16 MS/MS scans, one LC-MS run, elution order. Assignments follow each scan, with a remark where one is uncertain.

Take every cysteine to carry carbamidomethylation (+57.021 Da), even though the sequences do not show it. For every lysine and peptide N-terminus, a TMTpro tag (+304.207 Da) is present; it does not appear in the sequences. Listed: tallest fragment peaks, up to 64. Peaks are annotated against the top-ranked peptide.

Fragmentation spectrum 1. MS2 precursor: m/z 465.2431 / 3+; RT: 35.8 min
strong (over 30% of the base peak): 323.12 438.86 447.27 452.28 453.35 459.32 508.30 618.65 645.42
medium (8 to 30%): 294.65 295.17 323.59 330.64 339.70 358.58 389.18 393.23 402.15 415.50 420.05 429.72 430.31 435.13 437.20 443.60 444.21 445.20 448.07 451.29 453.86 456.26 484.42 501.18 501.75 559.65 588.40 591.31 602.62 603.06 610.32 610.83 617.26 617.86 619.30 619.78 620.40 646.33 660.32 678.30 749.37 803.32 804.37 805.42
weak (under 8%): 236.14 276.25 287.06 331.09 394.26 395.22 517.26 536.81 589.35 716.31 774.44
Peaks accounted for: {"y3 +AFR": 393.23, "y4 +D": 508.30, "y5 +H": 645.42, "y5++": 323.12, "y6 +A": 716.31, "y7 +S": 803.32, "y7++": 402.15, "b3 +GTQ": 591.31, "b4 +S": 678.30, "b5 +A": 749.37, "b7++ +HD": 501.18, "b8++ +A": 536.81, "b9++ +F": 610.32, "prec-H2O+++": 459.32, "y3 13C": 394.26, "y5 13C": 646.33}
Likeliest peptide: GTQSAHDAFR (confidence 99%)

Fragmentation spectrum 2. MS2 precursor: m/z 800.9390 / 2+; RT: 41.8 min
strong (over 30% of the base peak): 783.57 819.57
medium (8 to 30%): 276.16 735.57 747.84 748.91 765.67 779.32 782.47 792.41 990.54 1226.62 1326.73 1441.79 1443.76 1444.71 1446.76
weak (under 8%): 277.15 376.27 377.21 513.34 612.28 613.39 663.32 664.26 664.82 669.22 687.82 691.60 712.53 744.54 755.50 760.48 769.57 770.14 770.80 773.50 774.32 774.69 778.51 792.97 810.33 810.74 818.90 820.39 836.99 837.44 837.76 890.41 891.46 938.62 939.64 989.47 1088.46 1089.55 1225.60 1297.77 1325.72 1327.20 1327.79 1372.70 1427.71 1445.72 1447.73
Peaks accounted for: {"y2 +TR": 276.16, "y6": 663.32, "y8 +GV": 819.57, "y9 +A": 890.41, "y10 +V": 989.47, "y12 +HV": 1225.60, "y12++": 613.39, "b1 +A": 376.27, "b2 +H": 513.34, "b3 +V": 612.28, "b5 +VA": 782.47, "b7 +GV": 938.62, "b11": 1325.72, "a11": 1297.77, "b1 13C": 377.21, "y8 13C": 820.39}
Likeliest peptide: AHVVAGVGTNDTR (confidence 99%)

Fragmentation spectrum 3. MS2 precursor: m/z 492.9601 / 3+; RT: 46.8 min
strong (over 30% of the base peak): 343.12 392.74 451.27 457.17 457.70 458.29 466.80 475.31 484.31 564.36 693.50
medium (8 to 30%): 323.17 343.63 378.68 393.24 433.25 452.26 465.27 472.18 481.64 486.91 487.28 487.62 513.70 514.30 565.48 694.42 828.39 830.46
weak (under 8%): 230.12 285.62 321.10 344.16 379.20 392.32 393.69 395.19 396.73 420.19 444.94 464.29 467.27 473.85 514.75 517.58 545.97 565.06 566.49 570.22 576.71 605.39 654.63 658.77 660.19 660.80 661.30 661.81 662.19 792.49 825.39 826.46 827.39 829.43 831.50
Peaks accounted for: {"y1 +K": 451.27, "y2 +I": 564.36, "y3 +E": 693.50, "y4 +V": 792.49, "y4++": 396.73, "b1 +Q": 433.25, "b2 +H": 570.22, "b4++ +DV": 392.74, "b5++ +E": 457.17, "b6++ +I": 513.70, "prec-H2O+++": 486.91, "y1 13C": 452.26, "y3 13C": 694.42}
Likeliest peptide: QHDVEIK (confidence 99%)

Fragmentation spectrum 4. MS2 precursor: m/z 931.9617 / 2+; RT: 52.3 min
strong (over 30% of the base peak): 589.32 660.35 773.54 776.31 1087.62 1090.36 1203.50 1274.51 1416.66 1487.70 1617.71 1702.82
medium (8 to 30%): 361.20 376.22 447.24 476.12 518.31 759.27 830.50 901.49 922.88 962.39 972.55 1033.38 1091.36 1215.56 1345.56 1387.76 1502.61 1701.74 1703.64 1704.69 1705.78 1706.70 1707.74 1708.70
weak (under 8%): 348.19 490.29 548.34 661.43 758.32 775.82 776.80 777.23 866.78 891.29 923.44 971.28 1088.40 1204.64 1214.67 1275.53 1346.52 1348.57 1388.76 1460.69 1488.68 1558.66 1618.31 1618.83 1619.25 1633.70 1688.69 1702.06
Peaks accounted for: {"y3 +DAR": 361.20, "y4 +D": 476.12, "y7 +QGD": 776.31, "y8 +D": 891.29, "y9 +A": 962.39, "y10 +A": 1033.38, "y11 +G": 1090.36, "y12 +L": 1203.50, "y13 +A": 1274.51, "y14 +A": 1345.56, "y15 +A": 1416.66, "y16 +A": 1487.70, "b1 +A": 376.22, "b2 +A": 447.24, "b3 +A": 518.31, "b4 +A": 589.32, "b5 +A": 660.35, "b6 +L": 773.54, "b7 +G": 830.50, "b8 +A": 901.49, "b9 +A": 972.55, "b10 +D": 1087.62, "b11 +Q": 1215.56, "b13 +GD": 1387.76, "b14 +D": 1502.61, "b15 +D": 1617.71, "b16 +A": 1688.69, "y7-H2O": 758.32, "y7-NH3": 759.27, "a1": 348.19, "a3": 490.29, "prec-H2O++": 922.88, "b5 13C": 661.43, "y11 13C": 1091.36, "y12 13C": 1204.64, "y13 13C": 1275.53, "y14 13C": 1346.52, "b13 13C": 1388.76, "y16 13C": 1488.68}
Likeliest peptide: AAAAALGAADQGDDDAR (confidence 99%)

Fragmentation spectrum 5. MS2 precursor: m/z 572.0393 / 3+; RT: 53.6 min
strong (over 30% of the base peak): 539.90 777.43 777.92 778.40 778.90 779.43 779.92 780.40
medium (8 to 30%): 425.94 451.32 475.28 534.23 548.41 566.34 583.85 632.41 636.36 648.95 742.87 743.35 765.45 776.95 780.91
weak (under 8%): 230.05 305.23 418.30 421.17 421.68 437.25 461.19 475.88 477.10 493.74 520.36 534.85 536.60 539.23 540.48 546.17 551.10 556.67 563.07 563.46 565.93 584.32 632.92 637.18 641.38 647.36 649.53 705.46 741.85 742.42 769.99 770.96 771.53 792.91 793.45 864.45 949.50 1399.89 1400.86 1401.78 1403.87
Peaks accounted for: {"y1 +K": 451.32, "y3 +GQ": 636.36, "y4 +E": 765.45, "y5 +V": 864.45, "y6++ +K": 648.95, "b1 +L": 418.30, "b2++ +K": 425.94, "b3 +V": 949.50, "b3++": 475.28, "b4++ +E": 539.90, "b6++ +GQ": 632.41, "prec-H2O+++": 566.34, "y3 13C": 637.18}
Likeliest peptide: LKVEGQK (confidence 90%)

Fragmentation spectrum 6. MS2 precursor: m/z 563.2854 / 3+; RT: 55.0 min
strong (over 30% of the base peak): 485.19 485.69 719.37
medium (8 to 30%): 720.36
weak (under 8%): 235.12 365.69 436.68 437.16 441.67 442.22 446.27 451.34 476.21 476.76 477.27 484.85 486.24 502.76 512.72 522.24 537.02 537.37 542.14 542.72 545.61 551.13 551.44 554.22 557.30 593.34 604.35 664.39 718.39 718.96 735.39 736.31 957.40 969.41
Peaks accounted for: {"y4": 664.39, "y5 +A": 735.39, "y6++ +H": 436.68, "y7++ +P": 485.19, "b4": 719.37, "y5-NH3": 718.39, "y7-H2O++": 476.21, "prec-H2O+++": 557.30, "b4 13C": 720.36, "y5 13C": 736.31}
Likeliest peptide: GIEDPHAYYYR (confidence 99%)

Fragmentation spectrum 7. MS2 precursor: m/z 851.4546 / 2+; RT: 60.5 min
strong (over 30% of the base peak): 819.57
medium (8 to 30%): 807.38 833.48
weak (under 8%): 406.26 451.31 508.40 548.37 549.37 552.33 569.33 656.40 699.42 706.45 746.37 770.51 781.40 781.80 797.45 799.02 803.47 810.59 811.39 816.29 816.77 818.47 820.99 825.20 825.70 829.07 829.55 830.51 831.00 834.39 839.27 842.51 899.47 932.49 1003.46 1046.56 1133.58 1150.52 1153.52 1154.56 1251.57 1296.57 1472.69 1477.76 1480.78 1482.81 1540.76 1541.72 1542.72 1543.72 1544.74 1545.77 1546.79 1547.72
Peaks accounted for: {"y1 +K": 451.31, "y3 +M[+15.9949]T": 699.42, "y4 +A": 770.51, "y8": 1296.57, "b4": 803.47, "b5 +E": 932.49, "b6 +A": 1003.46, "b7 +M[+15.9949]": 1150.52, "b8 +T": 1251.57, "prec-H2O++": 842.51}
Likeliest peptide: TYSFEAM[+15.9949]TK (confidence 90%)

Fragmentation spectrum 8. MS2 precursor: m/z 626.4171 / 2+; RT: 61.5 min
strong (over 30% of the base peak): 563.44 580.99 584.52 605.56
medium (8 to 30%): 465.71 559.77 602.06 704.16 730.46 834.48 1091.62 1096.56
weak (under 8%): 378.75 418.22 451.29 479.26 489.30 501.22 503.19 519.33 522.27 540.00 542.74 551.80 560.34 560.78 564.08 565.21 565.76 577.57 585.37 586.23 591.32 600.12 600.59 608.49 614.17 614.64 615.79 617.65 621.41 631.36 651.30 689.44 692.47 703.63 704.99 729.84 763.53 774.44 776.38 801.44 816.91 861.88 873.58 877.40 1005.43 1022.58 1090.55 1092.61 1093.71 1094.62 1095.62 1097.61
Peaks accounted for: {"y1 +K": 451.29, "y2 +A": 522.27, "y3 +V": 621.41, "y4 +A": 692.47, "y5 +A": 763.53, "y6 +A": 834.48, "b1 +L": 418.22, "b2 +A": 489.30, "b3 +A": 560.34, "b4 +A": 631.36, "b5 +V": 730.46, "b6 +A": 801.44}
Likeliest peptide: LAAAVAK (confidence 60%) / IAAAVAK (confidence 30%)
Leucine and isoleucine cannot be told apart here.

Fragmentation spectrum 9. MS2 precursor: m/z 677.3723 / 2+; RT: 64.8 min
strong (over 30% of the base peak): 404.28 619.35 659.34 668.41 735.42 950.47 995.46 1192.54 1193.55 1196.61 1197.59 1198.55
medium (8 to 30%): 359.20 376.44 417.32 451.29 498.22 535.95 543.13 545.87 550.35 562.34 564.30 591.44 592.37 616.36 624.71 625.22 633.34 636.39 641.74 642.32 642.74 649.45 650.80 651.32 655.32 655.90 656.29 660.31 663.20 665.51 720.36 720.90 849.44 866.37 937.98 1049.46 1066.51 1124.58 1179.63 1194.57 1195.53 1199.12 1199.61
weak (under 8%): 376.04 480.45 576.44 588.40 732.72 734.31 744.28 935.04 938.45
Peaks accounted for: {"y3 +ALR": 359.20, "y5 +ME": 619.35, "y7 +TE": 849.44, "y8 +T": 950.47, "b1 +V": 404.28, "b4 +TTE": 735.42, "b5 +M": 866.37, "b6 +E": 995.46, "b7 +A": 1066.51, "b8 +L": 1179.63, "b3-H2O": 588.40, "prec-H2O++": 668.41}
Likeliest peptide: VTTEMEALR (confidence 99%)

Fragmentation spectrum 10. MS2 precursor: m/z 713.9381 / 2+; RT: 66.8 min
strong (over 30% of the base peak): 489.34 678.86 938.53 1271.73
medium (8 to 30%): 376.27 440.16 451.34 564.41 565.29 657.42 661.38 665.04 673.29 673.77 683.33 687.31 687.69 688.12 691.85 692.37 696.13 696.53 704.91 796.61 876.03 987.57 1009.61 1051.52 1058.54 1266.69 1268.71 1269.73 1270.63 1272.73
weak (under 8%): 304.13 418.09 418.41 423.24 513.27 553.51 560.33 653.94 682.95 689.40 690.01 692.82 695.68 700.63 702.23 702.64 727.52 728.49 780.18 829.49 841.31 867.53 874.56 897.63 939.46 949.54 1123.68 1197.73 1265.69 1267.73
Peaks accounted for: {"y4": 440.16, "y8": 796.61, "y9 +A": 867.53, "y10 +A": 938.53, "y11 +A": 1009.61, "b1 +L": 418.41, "b2 +A": 489.34, "b3 +A": 560.33, "b7": 874.56, "b8 +L": 987.57, "y4-NH3": 423.24, "prec-H2O++": 704.91, "y10 13C": 939.46}
Likeliest peptide: LAAAATALPPAR (confidence 99%)

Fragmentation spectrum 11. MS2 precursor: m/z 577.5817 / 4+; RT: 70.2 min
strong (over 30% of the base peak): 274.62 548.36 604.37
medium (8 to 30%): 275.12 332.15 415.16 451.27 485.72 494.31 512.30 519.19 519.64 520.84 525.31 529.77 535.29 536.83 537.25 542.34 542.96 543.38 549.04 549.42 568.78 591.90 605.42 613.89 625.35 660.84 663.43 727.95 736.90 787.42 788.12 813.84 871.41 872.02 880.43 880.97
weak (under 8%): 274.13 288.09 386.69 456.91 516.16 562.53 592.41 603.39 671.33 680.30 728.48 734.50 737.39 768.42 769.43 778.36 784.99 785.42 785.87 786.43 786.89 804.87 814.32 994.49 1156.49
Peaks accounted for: {"y1 +K": 451.27, "y2 +P": 548.36, "y2++": 274.62, "y3 +D": 663.43, "y3++": 332.15, "y4 +A": 734.50, "y9++": 625.35, "y10++ +A": 660.84, "y13++ +GGT": 768.42, "b3 +VTV": 604.37, "b9++": 529.77, "b12++ +SVD": 680.30, "b13++ +L": 736.90, "b14++ +T": 787.42, "b16++ +AD": 880.43, "b9-H2O++": 520.84, "b11-H2O++": 613.89, "b12-H2O++": 671.33, "b13-H2O++": 727.95, "b16-H2O++": 871.41, "b3 13C": 605.42}
Likeliest peptide: VTVPAGGTASVDLTADPK (confidence 90%)

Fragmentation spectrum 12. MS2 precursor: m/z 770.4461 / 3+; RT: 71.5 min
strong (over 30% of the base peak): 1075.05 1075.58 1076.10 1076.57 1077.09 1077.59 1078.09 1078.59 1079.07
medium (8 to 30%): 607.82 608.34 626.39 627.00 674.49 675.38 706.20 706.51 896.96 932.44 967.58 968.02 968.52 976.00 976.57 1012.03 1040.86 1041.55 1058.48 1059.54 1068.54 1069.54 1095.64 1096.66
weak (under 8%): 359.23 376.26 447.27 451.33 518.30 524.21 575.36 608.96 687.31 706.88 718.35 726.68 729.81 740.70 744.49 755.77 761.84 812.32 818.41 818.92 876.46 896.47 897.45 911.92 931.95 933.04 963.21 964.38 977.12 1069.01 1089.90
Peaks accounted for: {"y3 +ALR": 359.23, "y7": 687.31, "y11": 1095.64, "y12++ +R": 626.39, "y14++ +AE": 726.68, "y16++ +PS": 818.41, "y18++ +GV": 896.96, "y19++ +A": 932.44, "b1 +A": 376.26, "b2 +A": 447.27, "b3 +A": 518.30, "b4 +G": 575.36, "b5 +V": 674.49, "b9": 1058.48, "b10++ +R": 608.34, "b12++ +PV": 706.20, "b18++": 976.00, "b19++ +A": 1012.03, "b20++ +L": 1068.54, "b5 13C": 675.38, "b9 13C": 1059.54}
Likeliest peptide: AAAGVPSAERPVVLGAAEALR (confidence 99%)

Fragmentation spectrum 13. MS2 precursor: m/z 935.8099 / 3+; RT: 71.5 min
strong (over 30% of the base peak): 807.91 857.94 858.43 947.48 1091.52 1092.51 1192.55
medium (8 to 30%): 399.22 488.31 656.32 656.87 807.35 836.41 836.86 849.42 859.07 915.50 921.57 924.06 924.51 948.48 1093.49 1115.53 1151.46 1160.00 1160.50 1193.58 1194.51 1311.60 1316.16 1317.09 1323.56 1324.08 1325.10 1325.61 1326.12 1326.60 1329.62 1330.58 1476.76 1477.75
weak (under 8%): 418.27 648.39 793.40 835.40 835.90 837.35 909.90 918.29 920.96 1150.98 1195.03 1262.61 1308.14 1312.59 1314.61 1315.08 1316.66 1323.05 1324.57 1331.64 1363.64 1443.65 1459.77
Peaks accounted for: {"y4": 488.31, "y10": 1091.52, "y11 +T": 1192.55, "y12 +H": 1329.62, "y22++": 1195.03, "b1 +L": 418.27, "b3 +TE": 648.39, "b6 +NGQ": 947.48, "b8 +PA": 1115.53, "b9 +F": 1262.61, "b10 +T": 1363.64, "b11 +L": 1476.76, "b12++ +H": 807.91, "b13++ +T": 858.43, "b19++": 1160.00, "b22++ +VTL": 1316.16, "y12-H2O": 1311.60, "y12-H2O++": 656.32, "y15-H2O++": 836.86, "y17-H2O++": 920.96, "b11-NH3": 1459.77, "b13-NH3++ or b13-H2O++": 849.42, "b6 13C": 948.48, "y10 13C": 1092.51, "y11 13C": 1193.58, "y12 13C": 1330.58}
Likeliest peptide: LTENGQPAFTLHTPSGCSDVTLR (confidence 99%)

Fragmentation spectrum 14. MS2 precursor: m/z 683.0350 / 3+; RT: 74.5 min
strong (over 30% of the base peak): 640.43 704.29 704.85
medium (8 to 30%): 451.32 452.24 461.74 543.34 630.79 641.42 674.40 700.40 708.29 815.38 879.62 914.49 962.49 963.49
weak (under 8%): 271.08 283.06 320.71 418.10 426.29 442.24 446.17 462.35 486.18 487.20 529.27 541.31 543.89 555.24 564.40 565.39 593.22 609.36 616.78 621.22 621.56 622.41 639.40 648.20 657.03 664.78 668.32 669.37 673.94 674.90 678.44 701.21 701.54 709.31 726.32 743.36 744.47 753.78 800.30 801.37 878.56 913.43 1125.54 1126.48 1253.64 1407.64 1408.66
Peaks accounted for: {"y6": 700.40, "y7 +D": 815.38, "y8 +F": 962.49, "y9 +Y": 1125.54, "y11 +GA": 1253.64, "y13 +PG": 1407.64, "y13++": 704.29, "b1 +H": 442.24, "b2 +V": 541.31, "b3 +V": 640.43, "b3++": 320.71, "b6++ +PGG": 426.29, "b7++ +A": 461.74, "b8++ +Y": 543.34, "b9++ +F": 616.78, "b10++ +D": 674.40, "b14++": 879.62, "b3-H2O": 622.41, "b3 13C": 641.42, "y6 13C": 701.21, "y8 13C": 963.49, "y9 13C": 1126.48, "y13 13C": 1408.66}
Likeliest peptide: HVVPGGAYFDPTVLDR (confidence 99%)

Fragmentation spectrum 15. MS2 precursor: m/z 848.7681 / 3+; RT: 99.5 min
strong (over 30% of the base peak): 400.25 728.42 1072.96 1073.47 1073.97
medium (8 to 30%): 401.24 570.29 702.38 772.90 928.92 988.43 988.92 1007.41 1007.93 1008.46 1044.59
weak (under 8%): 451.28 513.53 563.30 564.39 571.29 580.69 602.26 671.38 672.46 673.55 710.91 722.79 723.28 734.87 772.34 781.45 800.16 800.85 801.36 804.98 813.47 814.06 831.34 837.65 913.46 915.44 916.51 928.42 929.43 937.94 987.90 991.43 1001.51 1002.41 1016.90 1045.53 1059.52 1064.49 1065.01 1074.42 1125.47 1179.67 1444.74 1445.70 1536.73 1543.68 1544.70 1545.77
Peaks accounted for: {"y4": 400.25, "y6 +GI": 570.29, "y7 +T": 671.38, "y10 +GSW": 1001.51, "y20++": 991.43, "b2 +EE": 563.30, "b11": 1444.74, "b12 +V": 1543.68, "b12++": 772.34, "b13++ +G": 800.85, "b16++ +SWT": 988.43, "b18++ +GI": 1073.47, "b4-NH3": 702.38, "b17-H2O++": 1007.41, "b15-H2O++ or b15-NH3++": 928.92, "y4 13C": 401.24, "y6 13C": 571.29, "y7 13C": 672.46, "b12 13C": 1544.70}
Likeliest peptide: EEVGPDDIADVVGSWTGIPAGR (confidence 90%)

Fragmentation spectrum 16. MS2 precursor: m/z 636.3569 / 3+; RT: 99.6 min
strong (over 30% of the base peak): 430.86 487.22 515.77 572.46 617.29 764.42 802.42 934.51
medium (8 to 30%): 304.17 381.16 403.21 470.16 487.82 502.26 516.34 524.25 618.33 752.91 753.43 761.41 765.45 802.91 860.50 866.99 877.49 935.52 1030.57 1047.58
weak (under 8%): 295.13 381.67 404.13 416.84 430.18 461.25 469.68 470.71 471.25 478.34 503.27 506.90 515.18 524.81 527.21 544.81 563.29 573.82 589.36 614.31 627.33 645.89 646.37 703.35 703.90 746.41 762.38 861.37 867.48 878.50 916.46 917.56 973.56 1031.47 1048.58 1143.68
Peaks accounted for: {"y2 +ER": 304.17, "y3 +V": 403.21, "y4 +V": 502.26, "y5 +D": 617.29, "y6 +F": 764.42, "y7 +L": 877.49, "y8 +G": 934.51, "y9 +L": 1047.58, "y9++": 524.25, "y10++ +V": 573.82, "b2 +GV": 461.25, "b3 +Q": 589.36, "b4 +G": 646.37, "b5 +D": 761.41, "b5++": 381.16, "b6 +V": 860.50, "b7 +L": 973.56, "b7++": 487.22, "b8 +G": 1030.57, "b8++": 515.77, "b9 +L": 1143.68, "b9++": 572.46, "b10++ +F": 645.89, "b11++ +D": 703.35, "b12++ +V": 752.91, "b13++ +V": 802.42, "b14++ +E": 866.99, "y6-H2O": 746.41, "y8-H2O": 916.46, "b7-H2O++": 478.34, "b9-H2O++": 563.29, "y3 13C": 404.13, "y4 13C": 503.27, "y5 13C": 618.33, "b5 13C": 762.38, "y6 13C": 765.45, "b6 13C": 861.37, "y7 13C": 878.50, "y8 13C": 935.52, "b8 13C": 1031.47, "y9 13C": 1048.58}
Likeliest peptide: GVQGDVLGLFDVVER (confidence 99%)

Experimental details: Organism(s): Streptomyces formicae. The sample: material: whole-cell biomass; medium: SFM agar; time: 5 days growth. Peptides were generated by digestion with trypsin. Fragmentation was carried out by CID, with Orbitrap Eclipse as the instrument. MS2 resolution: low (0.5 m/z tolerance).